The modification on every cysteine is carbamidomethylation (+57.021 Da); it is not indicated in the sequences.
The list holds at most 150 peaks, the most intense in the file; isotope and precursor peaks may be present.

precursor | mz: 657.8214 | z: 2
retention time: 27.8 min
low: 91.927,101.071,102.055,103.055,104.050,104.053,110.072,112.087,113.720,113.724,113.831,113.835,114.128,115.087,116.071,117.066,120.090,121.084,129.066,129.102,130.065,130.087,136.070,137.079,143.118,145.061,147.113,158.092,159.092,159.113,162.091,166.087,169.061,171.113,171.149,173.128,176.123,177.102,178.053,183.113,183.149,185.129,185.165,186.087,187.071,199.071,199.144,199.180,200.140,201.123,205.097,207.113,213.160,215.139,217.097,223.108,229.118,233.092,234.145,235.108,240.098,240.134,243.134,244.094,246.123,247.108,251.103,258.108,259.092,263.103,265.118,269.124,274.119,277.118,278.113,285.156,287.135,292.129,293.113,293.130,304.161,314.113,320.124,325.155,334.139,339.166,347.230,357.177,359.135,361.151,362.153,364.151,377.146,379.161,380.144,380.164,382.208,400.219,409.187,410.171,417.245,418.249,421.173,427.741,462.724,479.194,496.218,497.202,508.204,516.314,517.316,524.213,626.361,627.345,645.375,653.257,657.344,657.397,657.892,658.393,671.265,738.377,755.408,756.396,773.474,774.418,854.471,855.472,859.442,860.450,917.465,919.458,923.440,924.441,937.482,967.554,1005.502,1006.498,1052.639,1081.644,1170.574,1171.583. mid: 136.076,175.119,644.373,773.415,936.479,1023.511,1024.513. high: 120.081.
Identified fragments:
- y1 +R, 175.119
- y2 +E, 304.161
- y3 +L, 417.245
- y4 +V, 516.314
- y5 +Q, 644.373
- y6 +E, 773.415
- y7 +Y, 936.479
- y8 +S, 1023.511
- y9 +F, 1170.574
- b2 +SG, 145.061
- b3 +F, 292.129
- b4 +S, 379.161
- b6 +YE, 671.265
- y1-NH3, 158.092
- y2-NH3, 287.135
- y3-NH3, 400.219
- y5-H2O, 626.361
- y5-NH3, 627.345
- y6-H2O, 755.408
- y6-NH3, 756.396
- y7-NH3, 919.458
- y8-H2O, 1005.502
- b3-H2O, 274.119
- b4-H2O, 361.151
- b5-H2O, 524.213
- b6-H2O, 653.257
- a2, 117.066
- internal-GF-CO, 177.102
- internal-VL-CO, 185.165
- internal-GF, 205.097
- internal-FS-CO, 207.113
- internal-VL, 213.160
- internal-LE-CO, 215.139
- internal-FS-H2O, 217.097
- internal-SY-CO, 223.108
- internal-SY-H2O, 233.092
- internal-FS, 235.108
- internal-EQ-H2O, 240.098
- internal-LE, 243.134
- internal-SY, 251.103
- internal-EQ, 258.108
- internal-YE-CO, 265.118
- internal-YE, 293.113
- internal-EQV-H2O, 339.166
- internal-EQV, 357.177
- internal-SYE, 380.144
- internal-YEQ, 421.173
- internal-SYEQ, 508.204
- immonium Q, 101.071
- immonium E, 102.055
- immonium R-NH3, 112.087
- immonium F, 120.081
- immonium Y, 136.076
- immonium F isotope, 121.084
- immonium Y isotope, 137.079
- y1 isotope, 176.123
- b3 isotope, 293.130
- b4-H2O isotope, 362.153
- b4 isotope, 380.164
- y3 isotope, 418.249
- y4 isotope, 517.316
- y5 isotope, 645.375
- y6 isotope, 774.418
- y7 isotope, 937.482
- y8-H2O isotope, 1006.498
- y8 isotope, 1024.513
- y9 isotope, 1171.583
Rank 1: SGFSYEQVLER
Assignment confidence: 0.99
Theoretical neutral mass: 1313.6252 Da; Precursor mass error: +2.3 ppm; Share of listed intensity explained: 81%; Backbone bonds with an ion: 9 of 10; Order not fixed by the main ion series: S1-G2

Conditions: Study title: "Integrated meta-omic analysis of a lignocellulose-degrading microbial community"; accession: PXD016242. Sample conditions: organism: SEM1b microbial consortium (Ruminiclostridium thermocellum, Coprothermobacter proteolyticus, Methanothermobacter thermautotrophicus and others); material: cells from culture; medium: spruce cellulose medium; time: 13 h. Enzymatic digestion was performed using trypsin. The spectra come from Q Exactive, and fragmentation was by HCD.